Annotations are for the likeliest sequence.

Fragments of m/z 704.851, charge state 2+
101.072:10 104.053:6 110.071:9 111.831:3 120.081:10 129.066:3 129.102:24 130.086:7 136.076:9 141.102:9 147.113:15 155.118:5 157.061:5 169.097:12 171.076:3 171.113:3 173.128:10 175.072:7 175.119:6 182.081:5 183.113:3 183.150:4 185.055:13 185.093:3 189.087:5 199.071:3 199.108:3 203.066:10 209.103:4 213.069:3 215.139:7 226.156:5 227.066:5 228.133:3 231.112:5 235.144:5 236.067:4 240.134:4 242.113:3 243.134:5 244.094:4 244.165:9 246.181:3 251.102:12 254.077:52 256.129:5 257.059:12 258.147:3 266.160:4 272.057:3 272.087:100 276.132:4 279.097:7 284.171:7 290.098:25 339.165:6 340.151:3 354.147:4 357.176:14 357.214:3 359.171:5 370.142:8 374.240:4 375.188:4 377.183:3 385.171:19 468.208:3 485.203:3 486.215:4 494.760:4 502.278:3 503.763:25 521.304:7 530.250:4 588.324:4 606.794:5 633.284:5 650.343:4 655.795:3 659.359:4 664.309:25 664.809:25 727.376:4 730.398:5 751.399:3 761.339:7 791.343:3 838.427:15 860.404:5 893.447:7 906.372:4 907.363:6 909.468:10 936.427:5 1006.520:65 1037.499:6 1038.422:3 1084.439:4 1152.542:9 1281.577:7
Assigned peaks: y1 +K at 147.113 | y2 +V at 246.181 | y3 +Q at 374.240 | y4 +F at 521.304 | y6 +TE at 751.399 | y7 +S at 838.427 | y8 +A at 909.468 | y9 +P at 1006.520 | y9^2 at 503.763 | b2 +DS at 203.066 | b3 +S at 290.098 | y1-H2O at 129.102 | y1-NH3 at 130.086 | y3-NH3 at 357.214 | y9-H2O^2 at 494.760 | b2-H2O at 185.055 | b3-H2O at 272.087 | b4-H2O at 385.171 | a2 at 175.072 | internal PA-CO at 141.102 | internal PA at 169.097 | internal ST-H2O at 171.076 | internal ST at 189.087 | internal QV at 228.133 | internal PAS at 256.129 | internal FQ at 276.132 | internal PAST at 357.176 | internal PASTE at 486.215 | internal PASTEF at 633.284 | immonium Q at 101.072 | immonium F at 120.081
Suggested sequence: DSSIPASTEFQVK
Match confidence: confident
Modified residues: none
Chemical formula: C61H97N15O23
Matched intensity: 51%
Cleavages seen: 10 of 12
Species: Salmo salar
Neutral mass: 1407.687 Da
Stretches of unproven order: D1-S2, T8-E9
Likely co-fragmented peptide: KEDGSYAAWVQR (2+), giving y1 at 175.119 | b2 at 258.147 | y4 at 588.324 | y5 at 659.359 | y6 at 730.398 | y10 at 1152.542 | y11 at 1281.577

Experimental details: Species sampled: Salmo salar. Experimental condition: material: blood serum. The peptides come from proteins digested with trypsin. Spectra from Q Exactive, fragmentation method HCD.